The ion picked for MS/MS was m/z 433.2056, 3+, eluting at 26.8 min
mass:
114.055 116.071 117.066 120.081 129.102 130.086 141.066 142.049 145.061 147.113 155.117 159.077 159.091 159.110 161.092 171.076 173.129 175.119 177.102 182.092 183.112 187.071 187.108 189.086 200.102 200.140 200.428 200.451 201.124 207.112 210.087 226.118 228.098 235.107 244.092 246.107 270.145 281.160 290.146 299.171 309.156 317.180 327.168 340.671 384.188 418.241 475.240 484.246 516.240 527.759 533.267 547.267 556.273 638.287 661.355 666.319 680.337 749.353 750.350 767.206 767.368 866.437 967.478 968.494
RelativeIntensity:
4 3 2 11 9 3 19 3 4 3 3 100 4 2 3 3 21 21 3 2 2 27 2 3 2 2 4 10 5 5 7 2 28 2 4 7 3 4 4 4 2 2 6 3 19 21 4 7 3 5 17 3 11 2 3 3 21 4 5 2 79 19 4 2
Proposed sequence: DAGSTVSFDKDR
Probability correct: 0.99
Theoretical neutral mass: 1296.5946 Da
Matched intensity: 79%
Bond coverage: 10 of 11
Protein match: SHSP domain-containing protein (GEV33_012672, A0A8J6H942)
Location: 63-74
Observed mass: 1296.595 Da
Assignments: GS-CO internal = 117.07, F immonium = 120.08, GS internal = 145.06, a2 = 159.08, ST-CO internal = 161.09, ST-H2O internal = 171.08, TV-CO internal = 173.13, y1 = 175.12, TV-H2O internal = 183.11, b2 = 187.07, VS internal = 187.11, ST internal = 189.09, TV internal = 201.12, SF-CO internal = 207.11, GST-H2O internal = 228.10, SF internal = 235.11, b3 = 244.09, GST internal = 246.11, y2 = 290.15, y5^2 = 340.67, y6^2 = 384.19, y3 = 418.24, y8-H2O^2 = 475.24, y8^2 = 484.25, y4-NH3 = 516.24, y9^2 = 527.76, y4 = 533.27, y10-H2O^2 = 547.27, y10^2 = 556.27, y5 = 680.34, y6-H2O = 749.35, y6 = 767.37, y7 = 866.44, y8 = 967.48

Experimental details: Taxon: Tenebrio molitor. Experimental condition: material: ovary; time: 1 days post-eclosion. Peptides were generated by digestion with trypsin. For these measurements the instrument was Q Exactive HF and fragmentation was done by HCD.